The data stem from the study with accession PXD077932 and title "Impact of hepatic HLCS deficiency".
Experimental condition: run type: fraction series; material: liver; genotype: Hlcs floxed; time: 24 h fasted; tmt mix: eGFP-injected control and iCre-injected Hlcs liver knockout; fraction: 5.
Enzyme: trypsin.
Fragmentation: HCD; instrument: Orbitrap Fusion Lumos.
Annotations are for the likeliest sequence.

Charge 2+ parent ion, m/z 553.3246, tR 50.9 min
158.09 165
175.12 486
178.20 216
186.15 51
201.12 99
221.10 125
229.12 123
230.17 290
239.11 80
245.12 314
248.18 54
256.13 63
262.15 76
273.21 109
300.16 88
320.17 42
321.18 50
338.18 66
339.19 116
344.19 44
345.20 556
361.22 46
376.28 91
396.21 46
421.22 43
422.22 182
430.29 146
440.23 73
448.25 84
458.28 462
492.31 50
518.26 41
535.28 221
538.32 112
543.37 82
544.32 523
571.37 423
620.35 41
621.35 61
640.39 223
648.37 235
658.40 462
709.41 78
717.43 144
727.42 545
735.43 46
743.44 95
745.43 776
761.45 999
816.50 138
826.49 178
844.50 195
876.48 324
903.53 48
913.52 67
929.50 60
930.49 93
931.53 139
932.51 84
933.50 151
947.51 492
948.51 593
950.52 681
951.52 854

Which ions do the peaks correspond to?
158.09 y1-NH3 | 175.12 y1 | 201.12 int(LS) | 230.17 intact tag | 245.12 y2-NH3 | 262.15 y2 | 344.19 y3-NH3 | 345.20 b1 | 361.22 y3 | 430.29 a2 | 448.25 y4 | 458.28 b2 | 518.26 y5-NH3 | 535.28 y5 | 543.37 a3 | 544.32 parent-H2O^2 | 571.37 b3 | 640.39 b4-H2O | 648.37 y6 | 658.40 b4 | 717.43 a5 | 727.42 b5-H2O | 743.44 y7-H2O | 745.43 b5 | 761.45 y7 | 816.50 a6 | 826.49 b6-H2O | 844.50 b6 | 903.53 a7 | 913.52 b7-H2O | 931.53 b7

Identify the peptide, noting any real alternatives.
1. (tmt)-DLLSSVSR (prob. 99%)

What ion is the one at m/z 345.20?
The ion observed at m/z 345.20 is b1. It represents the first residue (D), charge 1+.

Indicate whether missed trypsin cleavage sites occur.
There are none.

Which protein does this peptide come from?
Annexin A7 (Anxa7, Q07076), residues 365 to 372.